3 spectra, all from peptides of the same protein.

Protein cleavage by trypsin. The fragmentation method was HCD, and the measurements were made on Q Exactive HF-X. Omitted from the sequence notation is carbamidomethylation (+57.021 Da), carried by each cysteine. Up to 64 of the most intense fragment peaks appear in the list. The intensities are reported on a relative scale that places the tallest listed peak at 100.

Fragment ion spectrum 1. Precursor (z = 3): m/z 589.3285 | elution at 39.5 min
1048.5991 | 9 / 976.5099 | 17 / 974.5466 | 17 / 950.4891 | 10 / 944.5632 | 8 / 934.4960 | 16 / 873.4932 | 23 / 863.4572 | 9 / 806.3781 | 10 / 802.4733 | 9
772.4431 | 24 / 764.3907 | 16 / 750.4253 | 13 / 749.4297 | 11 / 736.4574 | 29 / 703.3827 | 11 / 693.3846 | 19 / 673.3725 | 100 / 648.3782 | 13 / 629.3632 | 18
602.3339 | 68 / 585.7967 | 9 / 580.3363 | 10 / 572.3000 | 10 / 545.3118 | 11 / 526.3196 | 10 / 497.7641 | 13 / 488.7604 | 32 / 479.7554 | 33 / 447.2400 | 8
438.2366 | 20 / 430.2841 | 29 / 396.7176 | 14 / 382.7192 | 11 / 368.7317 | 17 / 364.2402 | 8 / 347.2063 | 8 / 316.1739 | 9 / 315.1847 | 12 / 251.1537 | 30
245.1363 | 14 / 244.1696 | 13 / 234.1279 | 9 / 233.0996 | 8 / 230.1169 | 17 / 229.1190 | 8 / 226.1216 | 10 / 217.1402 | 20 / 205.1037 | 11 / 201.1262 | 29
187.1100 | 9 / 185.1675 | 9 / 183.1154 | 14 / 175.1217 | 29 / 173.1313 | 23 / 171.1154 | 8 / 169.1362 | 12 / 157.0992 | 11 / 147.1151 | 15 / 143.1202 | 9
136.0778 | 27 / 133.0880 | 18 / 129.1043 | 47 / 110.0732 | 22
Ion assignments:
175.1217 y1
430.2841 y4
545.3118 y5
602.3339 y6
673.3725 y7
772.4431 y8
873.4932 y9
974.5466 y10
251.1537 b2
364.2402 b3
629.3632 b6
315.1847 b6²⁺
396.7176 b7²⁺
447.2400 b8²⁺
497.7641 b9²⁺
438.2366 b8-H2O²⁺
976.5099 b9-H2O
488.7604 b9-H2O²⁺
143.1202 IG-CO internal
171.1154 IG internal
173.1313 TV-CO internal
183.1154 TV-H2O internal
201.1262 TV internal
110.0732 H immonium
136.0778 Y immonium
Match: LHIGHAYTTVAGDAIAR [90%]

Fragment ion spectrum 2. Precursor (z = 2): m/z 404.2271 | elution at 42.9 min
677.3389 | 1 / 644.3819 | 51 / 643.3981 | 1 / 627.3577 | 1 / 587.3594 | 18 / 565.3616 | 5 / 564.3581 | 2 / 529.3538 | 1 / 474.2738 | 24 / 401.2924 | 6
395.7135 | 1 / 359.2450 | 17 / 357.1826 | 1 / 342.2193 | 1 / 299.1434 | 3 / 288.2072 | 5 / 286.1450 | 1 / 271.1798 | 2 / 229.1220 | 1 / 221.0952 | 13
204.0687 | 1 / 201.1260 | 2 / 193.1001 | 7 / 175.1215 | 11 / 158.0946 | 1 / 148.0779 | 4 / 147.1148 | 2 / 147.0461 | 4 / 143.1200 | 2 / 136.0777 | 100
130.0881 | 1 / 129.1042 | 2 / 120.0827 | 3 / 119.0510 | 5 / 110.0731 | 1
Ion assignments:
175.1215 y1
288.2072 y2
359.2450 y3
474.2738 y4
587.3594 y5
644.3819 y6
221.0952 b2
158.0946 y1-NH3
271.1798 y2-NH3
342.2193 y3-NH3
627.3577 y6-NH3
193.1001 a2
395.7135 precursor-NH3²⁺
201.1260 LD-CO internal
229.1220 LD internal
286.1450 GLD internal
357.1826 GLDA internal
136.0777 Y immonium
Match: YGLDALR [99%]

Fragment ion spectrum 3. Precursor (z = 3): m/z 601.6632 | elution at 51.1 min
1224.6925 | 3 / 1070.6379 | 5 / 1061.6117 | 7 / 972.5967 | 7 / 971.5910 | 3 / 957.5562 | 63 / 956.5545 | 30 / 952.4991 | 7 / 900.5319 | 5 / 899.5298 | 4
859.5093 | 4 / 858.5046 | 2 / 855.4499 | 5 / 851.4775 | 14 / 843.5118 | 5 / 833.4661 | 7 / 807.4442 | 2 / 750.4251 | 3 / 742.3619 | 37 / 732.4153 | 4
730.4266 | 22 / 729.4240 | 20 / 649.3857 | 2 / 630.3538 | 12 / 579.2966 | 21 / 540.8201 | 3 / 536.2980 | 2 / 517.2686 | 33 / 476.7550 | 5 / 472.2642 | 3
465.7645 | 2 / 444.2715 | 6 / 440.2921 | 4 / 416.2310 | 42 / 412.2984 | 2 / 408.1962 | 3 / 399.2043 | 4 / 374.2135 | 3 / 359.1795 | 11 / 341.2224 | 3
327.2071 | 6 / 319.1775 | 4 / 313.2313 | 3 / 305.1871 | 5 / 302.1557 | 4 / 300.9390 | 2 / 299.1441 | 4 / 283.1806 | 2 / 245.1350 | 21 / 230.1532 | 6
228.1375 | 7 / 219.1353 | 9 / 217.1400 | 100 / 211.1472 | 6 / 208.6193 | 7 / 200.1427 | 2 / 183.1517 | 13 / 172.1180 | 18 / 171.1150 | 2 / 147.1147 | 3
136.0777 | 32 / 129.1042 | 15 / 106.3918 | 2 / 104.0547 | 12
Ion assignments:
319.1775 y3
416.2310 y4
208.6193 y4²⁺
579.2966 y5
742.3619 y6
855.4499 y7
952.4991 y8
476.7550 y8²⁺
536.2980 b4
649.3857 b5
750.4251 b6
851.4775 b7
1061.6117 b9
1224.6925 b10
399.2043 y4-NH3
732.4153 b6-H2O
833.4661 b7-H2O
465.7645 b8-H2O²⁺
374.2135 PIY internal
408.1962 PFY internal
136.0777 Y immonium
Match: KPFYLTTPIYYPSGR [99%]
Apparently also in the isolation window: MIGGIVLPDSAK, 2+, precursor 600.85. Ions: y1 147.1147, b2 245.1350, b3 302.1557, y3 305.1871, b4 359.1795, b5 472.2642, y5 517.2686, y6 630.3538, y7 729.4240, y9 899.5298, y10 956.5545

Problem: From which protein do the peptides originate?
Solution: Methionine--tRNA ligase (metS, A0A1D2KGM5, Brochothrix thermosphacta).

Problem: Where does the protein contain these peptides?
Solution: KPFYLTTPIYYPSGR (6-20), LHIGHAYTTVAGDAIAR (21-37), YGLDALR (329-335).

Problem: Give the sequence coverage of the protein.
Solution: Together they cover 39 out of 664 residues (6%).